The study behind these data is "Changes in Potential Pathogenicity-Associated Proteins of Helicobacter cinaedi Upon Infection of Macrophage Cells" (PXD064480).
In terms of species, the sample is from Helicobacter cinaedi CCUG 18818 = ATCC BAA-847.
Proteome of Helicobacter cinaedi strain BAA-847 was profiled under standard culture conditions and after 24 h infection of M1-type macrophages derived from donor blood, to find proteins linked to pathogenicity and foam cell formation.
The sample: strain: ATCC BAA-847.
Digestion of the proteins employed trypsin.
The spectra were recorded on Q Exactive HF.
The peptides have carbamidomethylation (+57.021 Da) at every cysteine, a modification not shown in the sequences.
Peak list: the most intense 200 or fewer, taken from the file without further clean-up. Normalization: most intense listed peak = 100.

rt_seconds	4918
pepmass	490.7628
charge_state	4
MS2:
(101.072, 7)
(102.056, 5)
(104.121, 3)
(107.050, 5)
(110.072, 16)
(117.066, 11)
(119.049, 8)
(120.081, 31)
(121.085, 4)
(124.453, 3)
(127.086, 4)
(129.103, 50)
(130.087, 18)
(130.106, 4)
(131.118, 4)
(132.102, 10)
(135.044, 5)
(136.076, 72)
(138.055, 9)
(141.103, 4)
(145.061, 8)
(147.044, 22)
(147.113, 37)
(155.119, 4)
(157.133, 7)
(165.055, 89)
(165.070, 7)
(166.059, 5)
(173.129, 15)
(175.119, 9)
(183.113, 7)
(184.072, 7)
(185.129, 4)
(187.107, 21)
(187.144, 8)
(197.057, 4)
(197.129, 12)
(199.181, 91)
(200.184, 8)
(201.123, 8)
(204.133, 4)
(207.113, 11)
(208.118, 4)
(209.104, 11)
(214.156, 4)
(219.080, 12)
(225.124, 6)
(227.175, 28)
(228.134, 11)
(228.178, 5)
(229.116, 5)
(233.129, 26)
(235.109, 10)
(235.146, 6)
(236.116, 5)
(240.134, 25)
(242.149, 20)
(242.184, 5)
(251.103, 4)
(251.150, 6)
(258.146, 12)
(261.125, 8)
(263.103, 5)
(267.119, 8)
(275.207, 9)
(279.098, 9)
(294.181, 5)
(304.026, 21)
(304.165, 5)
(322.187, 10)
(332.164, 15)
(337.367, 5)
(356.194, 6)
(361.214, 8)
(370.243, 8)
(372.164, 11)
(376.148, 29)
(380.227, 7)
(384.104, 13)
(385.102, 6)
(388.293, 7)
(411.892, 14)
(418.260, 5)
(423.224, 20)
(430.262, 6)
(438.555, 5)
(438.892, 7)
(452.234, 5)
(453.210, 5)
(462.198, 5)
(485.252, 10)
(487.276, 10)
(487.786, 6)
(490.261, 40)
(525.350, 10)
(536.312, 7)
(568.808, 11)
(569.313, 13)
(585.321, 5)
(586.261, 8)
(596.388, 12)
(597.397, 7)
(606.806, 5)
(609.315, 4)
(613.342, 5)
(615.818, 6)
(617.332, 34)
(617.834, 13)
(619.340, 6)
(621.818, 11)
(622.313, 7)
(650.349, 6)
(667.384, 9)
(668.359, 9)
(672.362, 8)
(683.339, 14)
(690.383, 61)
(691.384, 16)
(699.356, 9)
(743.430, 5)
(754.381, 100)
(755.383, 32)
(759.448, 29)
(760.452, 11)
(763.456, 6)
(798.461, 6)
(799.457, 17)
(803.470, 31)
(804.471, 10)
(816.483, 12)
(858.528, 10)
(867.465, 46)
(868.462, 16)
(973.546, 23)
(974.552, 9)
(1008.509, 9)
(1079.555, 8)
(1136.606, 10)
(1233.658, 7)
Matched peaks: 101.072 [immonium Q], 110.072 [immonium H], 117.066 [a2], 129.103 [y1-H2O], 130.087 [y1-NH3], 130.106 [y1-H2O isotope], 136.076 [immonium Y], 145.061 [b2], 147.113 [y1], 240.134 [b3-H2O], 258.146 [b3], 275.207 [y2], 322.187 [int AHI], 356.194 [int QLN], 372.164 [int YAH], 376.148 [int PYD], 380.227 [y6 2+], 388.293 [y3], 411.892 [y10 3+], 485.252 [int YAHI], 487.276 [y8 2+], 525.350 [y4], 568.808 [y9 2+], 569.313 [y9 2+ isotope], 596.388 [y5], 597.397 [y5 isotope], 617.332 [y10 2+], 617.834 [y10 2+ isotope], 759.448 [y6], 760.452 [y6 isotope], 858.528 [y7], 973.546 [y8], 974.552 [y8 isotope], 1136.606 [y9], 1233.658 [y10]
Suggested sequence: GSLQLNNPYDVYAHIKK 99%
Modifications: none
Molecular formula: C89H138N24O26
Monoisotopic mass: 1959.0214 Da
Precursor mass error: +0.3 ppm
Share of listed intensity explained: 30%
Backbone bonds with an ion: 12 of 16
Residues whose order the peaks leave open: G1-S2, Q4-N7